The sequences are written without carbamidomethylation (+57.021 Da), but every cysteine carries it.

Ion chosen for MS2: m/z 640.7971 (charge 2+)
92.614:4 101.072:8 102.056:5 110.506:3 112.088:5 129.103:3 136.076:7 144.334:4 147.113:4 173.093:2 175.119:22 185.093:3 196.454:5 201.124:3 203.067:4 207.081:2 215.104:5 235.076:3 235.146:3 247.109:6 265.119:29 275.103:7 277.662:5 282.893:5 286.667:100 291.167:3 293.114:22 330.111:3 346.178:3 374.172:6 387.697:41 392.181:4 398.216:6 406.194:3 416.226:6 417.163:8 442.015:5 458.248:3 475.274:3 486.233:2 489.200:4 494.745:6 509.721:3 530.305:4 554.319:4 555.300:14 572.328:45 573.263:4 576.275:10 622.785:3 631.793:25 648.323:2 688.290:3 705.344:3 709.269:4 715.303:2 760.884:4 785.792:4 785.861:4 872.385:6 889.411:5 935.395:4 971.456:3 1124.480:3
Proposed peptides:
1) EYVDSDPSGRR (secure, 99%)
Chemical formula: C52H81N17O21; Theoretical neutral mass: 1279.5793 Da; Intensity explained: 78%; Protein's organism: Sparus aurata
Ions assigned: a1 at 102.056, Imm-R-NH3 at 112.088, Imm-Y at 136.076, y1 at 175.119, int. PS at 185.093, int. DS at 203.067, int. VD at 215.104, a2 at 265.119, b2-H2O at 275.103, y5-H2O^2+ at 277.662, y5^2+ at 286.667, b2 at 293.114, b3-H2O at 374.172, y7^2+ at 387.697, b3 at 392.181, int. PSGR at 398.216, int. VDSD at 417.163, y4-NH3 at 458.248, y4 at 475.274, y9-NH3^2+ at 486.233, b4-H2O at 489.200, y9^2+ at 494.745, y5-H2O at 554.319, y5-NH3 at 555.300, y5 at 572.328, y10^2+ at 576.275, p-H2O^2+ at 631.793, b6 at 709.269, y8-NH3 at 872.385, y8 at 889.411, y9-NH3 at 971.456
Probably co-isolated: EAM[Oxidation]DDGEIDGSK (2+), giving y1 at 147.113, y3 at 291.167, y4 at 406.194, y6 at 648.323, y7 at 705.344, y9 at 935.395

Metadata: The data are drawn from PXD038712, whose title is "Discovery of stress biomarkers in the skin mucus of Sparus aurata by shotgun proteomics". The sample comes from Sparus aurata. Recorded for this sample: material: skin mucus; treatment: hypoxia. Proteolytic enzyme: trypsin. Spectra were acquired on Q Exactive.